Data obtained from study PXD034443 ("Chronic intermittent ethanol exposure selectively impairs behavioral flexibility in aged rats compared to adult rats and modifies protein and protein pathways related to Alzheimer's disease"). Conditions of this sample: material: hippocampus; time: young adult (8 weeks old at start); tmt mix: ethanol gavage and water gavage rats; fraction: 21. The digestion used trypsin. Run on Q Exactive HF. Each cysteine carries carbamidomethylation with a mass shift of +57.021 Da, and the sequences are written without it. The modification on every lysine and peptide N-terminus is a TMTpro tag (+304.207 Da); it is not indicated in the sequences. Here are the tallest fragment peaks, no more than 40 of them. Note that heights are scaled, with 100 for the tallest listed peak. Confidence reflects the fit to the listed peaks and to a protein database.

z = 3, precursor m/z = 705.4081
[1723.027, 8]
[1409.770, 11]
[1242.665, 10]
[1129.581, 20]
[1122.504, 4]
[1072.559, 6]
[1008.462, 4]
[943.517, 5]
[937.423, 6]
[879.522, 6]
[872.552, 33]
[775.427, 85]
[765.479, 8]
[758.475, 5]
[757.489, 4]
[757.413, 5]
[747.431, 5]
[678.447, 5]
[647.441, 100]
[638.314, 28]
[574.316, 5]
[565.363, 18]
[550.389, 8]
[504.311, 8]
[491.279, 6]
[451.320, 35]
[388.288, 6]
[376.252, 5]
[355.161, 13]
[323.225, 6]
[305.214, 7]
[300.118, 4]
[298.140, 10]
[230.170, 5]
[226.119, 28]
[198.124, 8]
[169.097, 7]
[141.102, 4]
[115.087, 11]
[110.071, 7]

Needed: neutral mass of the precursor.
Mass (neutral) 2113.202 Da, computed as (m/z − 1.00728) × 3.

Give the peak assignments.
647.441	y3
775.427	b5
451.320	y1
872.552	y5
226.119	int. PQ
1129.581	b9
355.161	int. PAEG
298.140	int. EAP
1242.665	b10
504.311	b2
550.389	y2
198.124	int. PQ-CO
169.097	int. AP
305.214	cleaved tag
1072.559	b8
758.475	y4-NH3
376.252	b1
747.431	a5
943.517	b7
757.413	b5-H2O
141.102	int. AP-CO
757.489	y4-H2O

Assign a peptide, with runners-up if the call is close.
AQAEAPAEGLPQPVK
Certainty: 0.99

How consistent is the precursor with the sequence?
Referenced to the computed m/z of 705.4082, the error is -0.2 ppm.

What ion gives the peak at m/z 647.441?
m/z 647.441 corresponds to y3, i.e. the last 3 residues (PVK), charge 1+.

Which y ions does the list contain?
y1, y2, y3 and y5.

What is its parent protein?
Nucleolar protein 6 (Nol6, A0A0G2QC27), residues 40 to 54; the same sequence is also encoded elsewhere (other genes: 1).